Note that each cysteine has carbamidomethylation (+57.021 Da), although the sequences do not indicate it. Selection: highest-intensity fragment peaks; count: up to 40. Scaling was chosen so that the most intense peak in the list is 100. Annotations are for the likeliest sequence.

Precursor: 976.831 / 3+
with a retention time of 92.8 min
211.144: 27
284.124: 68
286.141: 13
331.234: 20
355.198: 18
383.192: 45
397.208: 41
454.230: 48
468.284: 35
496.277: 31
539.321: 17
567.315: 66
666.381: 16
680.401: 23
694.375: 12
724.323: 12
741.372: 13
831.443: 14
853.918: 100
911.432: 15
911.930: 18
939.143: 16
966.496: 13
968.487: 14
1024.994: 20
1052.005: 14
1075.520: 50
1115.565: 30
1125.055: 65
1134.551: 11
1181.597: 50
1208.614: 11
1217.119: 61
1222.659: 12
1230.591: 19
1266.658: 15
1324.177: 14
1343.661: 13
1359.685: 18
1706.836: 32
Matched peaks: 331.23 is y(3)+ +AIK | 694.38 is y(6)+ +TFD | 831.44 is y(7)+ +H | 1115.57 is y(9)+ +HF | 1230.59 is y(10)+ +D | 1706.84 is y(14)+ | 853.92 is y(14)++ | 911.43 is y(15)++ +D | 1024.99 is y(17)++ +NI | 1075.52 is y(18)++ +T | 1125.06 is y(19)++ +V | 1181.60 is y(20)++ +I | 1217.12 is y(21)++ +A | 1266.66 is y(22)++ +V | 1359.69 is y(24)++ +AD | 939.14 is y(25)+++ +P | 211.14 is b(2)+ +LP | 397.21 is b(4)+ +AD | 496.28 is b(5)+ +V | 567.32 is b(6)+ +A | 680.40 is b(7)+ +I | 1222.66 is b(12)+ | 468.28 is a(5)+ | 539.32 is a(6)+ | 284.12 is internal-PAD | 286.14 is internal-ADV | 383.19 is internal-PADV | 454.23 is internal-PADVA | 911.93 is y(15)++ isotope
Matches:
1) LPADVAIVTNIDPEHLDHFHTFDAIK	99%
Mods: none
Elemental formula: C134H202N34O40
Precursor neutral mass: 2927.471 Da

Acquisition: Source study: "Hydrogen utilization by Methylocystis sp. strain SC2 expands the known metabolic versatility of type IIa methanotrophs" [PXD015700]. The sample analysed here came from Methylocystis hydrogenophila. Sample details: strain: SC2; material: cells. The digestion used trypsin. Acquired on Q Exactive.